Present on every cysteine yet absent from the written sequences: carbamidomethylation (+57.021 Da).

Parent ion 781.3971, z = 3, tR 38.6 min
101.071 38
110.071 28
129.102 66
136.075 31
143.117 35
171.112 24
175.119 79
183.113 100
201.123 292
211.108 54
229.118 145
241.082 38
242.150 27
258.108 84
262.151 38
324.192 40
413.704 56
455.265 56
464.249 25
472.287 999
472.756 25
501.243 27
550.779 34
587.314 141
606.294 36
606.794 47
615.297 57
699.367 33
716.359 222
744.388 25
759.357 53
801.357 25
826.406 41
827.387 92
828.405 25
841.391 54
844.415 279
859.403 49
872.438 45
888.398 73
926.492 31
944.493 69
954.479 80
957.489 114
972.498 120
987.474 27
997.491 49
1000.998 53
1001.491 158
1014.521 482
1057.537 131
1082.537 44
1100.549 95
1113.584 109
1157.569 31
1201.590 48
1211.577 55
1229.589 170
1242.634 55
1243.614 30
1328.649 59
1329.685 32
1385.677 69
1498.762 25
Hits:
#1 EVLSNRCIQEVGLQEDPLSR, 99%
Intensity explained: 84%
Precursor neutral mass: 2341.169 Da
Residues whose order the peaks leave open: E1-V2, S4-R6, P17-L18
Peak assignments: 175.119 is y1, 262.151 is y2, 472.287 is y4, 587.314 is y5, 716.359 is y6, 844.415 is y7, 957.489 is y8, 1014.521 is y9, 1113.584 is y10, 1242.634 is y11, 1000.998 is y17 2+, 1057.537 is y18 2+, 229.118 is b2, 699.367 is b6, 859.403 is b7, 972.498 is b8, 1100.549 is b9, 550.779 is b9 2+, 1229.589 is b10, 615.297 is b10 2+, 1328.649 is b11, 1385.677 is b12, 1498.762 is b13, 455.265 is y4-NH3, 826.406 is y7-H2O, 827.387 is y7-NH3, 413.704 is y7-H2O 2+, 997.491 is y9-NH3, 211.108 is b2-H2O, 324.192 is b3-H2O, 841.391 is b7-H2O, 954.479 is b8-H2O, 1082.537 is b9-H2O, 1211.577 is b10-H2O, 606.294 is b10-H2O 2+, 606.794 is b10-NH3 2+, 201.123 is a2, 944.493 is a8, 1201.590 is a10, 143.117 is int(GL-CO), 171.112 is int(GL), 242.150 is int(IQ), 258.108 is int(QE), 101.071 is imm. Q

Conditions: Sample conditions: run type: standard. Fragmentation = HCD. No biological sample was used; the peptides were synthesised.